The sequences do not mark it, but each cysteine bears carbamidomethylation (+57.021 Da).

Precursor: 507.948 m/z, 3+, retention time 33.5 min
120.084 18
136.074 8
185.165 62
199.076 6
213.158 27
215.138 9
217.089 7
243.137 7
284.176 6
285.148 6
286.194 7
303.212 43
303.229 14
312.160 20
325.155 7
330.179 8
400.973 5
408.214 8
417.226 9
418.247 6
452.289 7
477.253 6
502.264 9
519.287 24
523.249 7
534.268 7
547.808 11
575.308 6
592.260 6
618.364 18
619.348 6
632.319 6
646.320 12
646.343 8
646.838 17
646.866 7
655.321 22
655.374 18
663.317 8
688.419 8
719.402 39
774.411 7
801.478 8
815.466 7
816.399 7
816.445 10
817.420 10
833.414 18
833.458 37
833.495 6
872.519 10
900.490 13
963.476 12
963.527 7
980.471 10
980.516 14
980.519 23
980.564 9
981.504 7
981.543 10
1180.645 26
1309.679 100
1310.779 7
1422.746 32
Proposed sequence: VIESLFNTVTDKR
Certainty: very strong
PTMs: none; Chemical formula: C67H112N18O22; Theoretical neutral mass: 1520.8199 Da; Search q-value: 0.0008; Observed mass: 1520.822 Da; Stretches of unproven order: S4-L5, K12-R13
Matched peaks: {"185.17": "a(2)", "213.16": "b(2)", "303.21": "y(2)", "417.23": "y(7)^2+", "418.25": "y(3)", "502.26": "p-NH3^3+", "519.29": "y(4)", "618.36": "y(5)", "646.34": "y(11)-H2O^2+", "646.84": "y(11)-NH3^2+", "719.40": "y(6)", "833.46": "y(7)", "963.48": "y(8)-NH3", "980.52": "y(8)", "1180.65": "y(10)", "1309.68": "y(11)", "1422.75": "y(12)"}

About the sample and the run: Sample conditions: organism: Vespa mandarinia; material: venom sac (female wasp); extract: acetone-precipitated protein, SDS-PAGE in-gel tryptic digest. Proteins were proteolysed with trypsin. Run on TripleTOF 5600+.